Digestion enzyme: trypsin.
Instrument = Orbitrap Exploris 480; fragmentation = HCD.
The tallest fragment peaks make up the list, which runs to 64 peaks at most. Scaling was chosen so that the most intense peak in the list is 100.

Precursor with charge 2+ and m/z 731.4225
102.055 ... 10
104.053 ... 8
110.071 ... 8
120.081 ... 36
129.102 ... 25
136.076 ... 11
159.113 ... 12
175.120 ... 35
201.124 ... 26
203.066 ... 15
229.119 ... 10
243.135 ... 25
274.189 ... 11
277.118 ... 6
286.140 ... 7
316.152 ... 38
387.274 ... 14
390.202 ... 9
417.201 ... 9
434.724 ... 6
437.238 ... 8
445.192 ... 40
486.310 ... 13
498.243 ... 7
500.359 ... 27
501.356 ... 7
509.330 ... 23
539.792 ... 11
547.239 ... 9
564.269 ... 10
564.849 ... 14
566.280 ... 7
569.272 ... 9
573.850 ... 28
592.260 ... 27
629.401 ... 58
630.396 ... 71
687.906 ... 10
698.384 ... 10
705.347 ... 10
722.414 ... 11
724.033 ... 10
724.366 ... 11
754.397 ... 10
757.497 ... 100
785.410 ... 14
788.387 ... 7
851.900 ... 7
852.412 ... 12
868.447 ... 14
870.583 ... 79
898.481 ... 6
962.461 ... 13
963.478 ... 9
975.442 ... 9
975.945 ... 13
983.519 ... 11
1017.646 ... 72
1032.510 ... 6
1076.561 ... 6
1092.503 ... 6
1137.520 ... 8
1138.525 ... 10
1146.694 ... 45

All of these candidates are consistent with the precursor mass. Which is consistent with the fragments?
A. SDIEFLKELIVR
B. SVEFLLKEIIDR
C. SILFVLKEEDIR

A
Matching the b and y ions to the spectrum gives 18 for A, 5 for B and 3 for C.

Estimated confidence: very high
Ions assigned: 102.055 is imm. E | 120.081 is imm. F | 175.120 is y1 | 201.124 is DI-CO internal | 203.066 is b2 | 229.119 is DI internal | 243.135 is IE internal | 274.189 is y2 | 277.118 is EF internal | 316.152 is b3 | 387.274 is y3 | 390.202 is IEF internal | 417.201 is a4 | 445.192 is b4 | 500.359 is y4 | 509.330 is y8^2 | 564.269 is a5 | 564.849 is y9-H2O^2 | 573.850 is y9^2 | 592.260 is b5 | 629.401 is y5 | 630.396 is y10^2 | 687.906 is y11^2 | 705.347 is b6 | 722.414 is p-H2O^2 | 757.497 is y6 | 870.583 is y7 | 1017.646 is y8 | 1146.694 is y9